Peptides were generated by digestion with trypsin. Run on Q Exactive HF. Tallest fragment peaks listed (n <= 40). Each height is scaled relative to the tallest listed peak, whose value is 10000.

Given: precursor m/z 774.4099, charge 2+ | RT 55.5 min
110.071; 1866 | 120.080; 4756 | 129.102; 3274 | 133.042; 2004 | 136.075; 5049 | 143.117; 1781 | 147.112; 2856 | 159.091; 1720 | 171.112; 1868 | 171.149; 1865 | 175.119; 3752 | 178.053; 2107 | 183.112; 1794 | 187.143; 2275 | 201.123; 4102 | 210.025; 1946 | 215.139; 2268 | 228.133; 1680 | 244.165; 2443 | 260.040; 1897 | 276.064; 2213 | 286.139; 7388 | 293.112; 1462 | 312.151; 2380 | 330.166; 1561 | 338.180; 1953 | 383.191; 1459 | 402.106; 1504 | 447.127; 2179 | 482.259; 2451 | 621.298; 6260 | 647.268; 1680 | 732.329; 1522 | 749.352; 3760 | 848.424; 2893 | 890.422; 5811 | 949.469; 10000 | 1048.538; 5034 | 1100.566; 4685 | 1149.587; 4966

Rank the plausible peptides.
VADLTVTVQPGEYR (prob. 99%)

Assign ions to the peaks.
949.469 y8, 286.139 b3, 621.298 y5, 136.075 imm. Y, 1048.538 y9, 1149.587 y10, 201.123 int. TV, 749.352 y6, 175.119 y1, 848.424 y7, 482.259 b5-H2O, 187.143 int. LT-CO, 215.139 int. LT, 338.180 y2, 171.112 b2, 183.112 int. TV-H2O, 143.117 a2, 228.133 int. VQ, 330.166 int. DLT, 732.329 y6-NH3, 293.112 int. EY

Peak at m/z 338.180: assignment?
m/z 338.180 is identified as y2, representing the last 2 residues (YR), charge 1+.

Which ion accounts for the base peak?
The signal at m/z 949.469 corresponds to y8, namely the last 8 residues (TVQPGEYR), charge 1+.

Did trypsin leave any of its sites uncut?
There are none.

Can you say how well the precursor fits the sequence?
That is an error of +4.0 ppm, since the calculated m/z is 774.4068.